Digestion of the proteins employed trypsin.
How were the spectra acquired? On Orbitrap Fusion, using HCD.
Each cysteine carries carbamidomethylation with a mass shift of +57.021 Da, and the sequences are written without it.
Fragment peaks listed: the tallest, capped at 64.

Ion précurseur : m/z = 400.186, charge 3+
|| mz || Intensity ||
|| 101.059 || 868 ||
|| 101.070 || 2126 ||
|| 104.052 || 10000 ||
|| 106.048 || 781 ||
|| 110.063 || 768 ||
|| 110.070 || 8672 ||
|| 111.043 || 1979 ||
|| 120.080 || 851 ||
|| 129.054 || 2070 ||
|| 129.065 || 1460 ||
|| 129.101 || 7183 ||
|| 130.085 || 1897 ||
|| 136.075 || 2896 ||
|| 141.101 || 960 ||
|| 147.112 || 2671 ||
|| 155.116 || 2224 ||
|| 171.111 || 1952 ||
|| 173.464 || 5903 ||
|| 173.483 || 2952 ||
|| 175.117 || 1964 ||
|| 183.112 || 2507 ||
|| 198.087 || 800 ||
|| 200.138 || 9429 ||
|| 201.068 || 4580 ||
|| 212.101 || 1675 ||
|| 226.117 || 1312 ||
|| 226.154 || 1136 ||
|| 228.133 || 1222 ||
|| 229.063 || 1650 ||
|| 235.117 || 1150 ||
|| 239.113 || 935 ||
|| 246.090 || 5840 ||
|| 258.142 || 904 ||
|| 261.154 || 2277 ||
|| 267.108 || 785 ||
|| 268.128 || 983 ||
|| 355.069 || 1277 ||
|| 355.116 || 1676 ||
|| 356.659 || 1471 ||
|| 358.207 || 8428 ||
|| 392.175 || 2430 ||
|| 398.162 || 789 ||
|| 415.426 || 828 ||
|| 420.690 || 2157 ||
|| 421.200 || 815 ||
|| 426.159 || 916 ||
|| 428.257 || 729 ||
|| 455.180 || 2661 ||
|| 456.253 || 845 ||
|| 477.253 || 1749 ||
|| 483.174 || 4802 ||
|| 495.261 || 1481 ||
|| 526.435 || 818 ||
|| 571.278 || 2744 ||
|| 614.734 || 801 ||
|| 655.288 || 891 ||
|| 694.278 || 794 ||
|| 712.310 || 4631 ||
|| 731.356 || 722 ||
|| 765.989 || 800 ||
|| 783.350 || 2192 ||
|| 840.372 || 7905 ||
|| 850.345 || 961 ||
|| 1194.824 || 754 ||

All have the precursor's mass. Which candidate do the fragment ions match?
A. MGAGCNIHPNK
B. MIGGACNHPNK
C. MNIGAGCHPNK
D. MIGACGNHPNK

C, MNIGAGCHPNK. The b and y ion matches total 4 for A, 6 for B, 12 for C and 4 for D.

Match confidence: 99%
Assigned peaks:
ion	m/z
y1 +K	147.11
y2 +N	261.15
y3 +P	358.21
y4 +H	495.26
y5 +C	655.29
y6 +G	712.31
y6 2+	356.66
y7 +A	783.35
y7 2+	392.18
y8 +G	840.37
y8 2+	420.69
b2 +MN	246.09
y1-H2O	129.10
y1-NH3	130.09
y4-H2O	477.25
b2-NH3	229.06
internal-GA-CO	101.07
internal-GA	129.07
internal-IG	171.11
internal-NI-CO	200.14
internal-PN	212.10
internal-NI	228.13
internal-HP	235.12
internal-GCH	355.12
immonium M	104.05
immonium H	110.07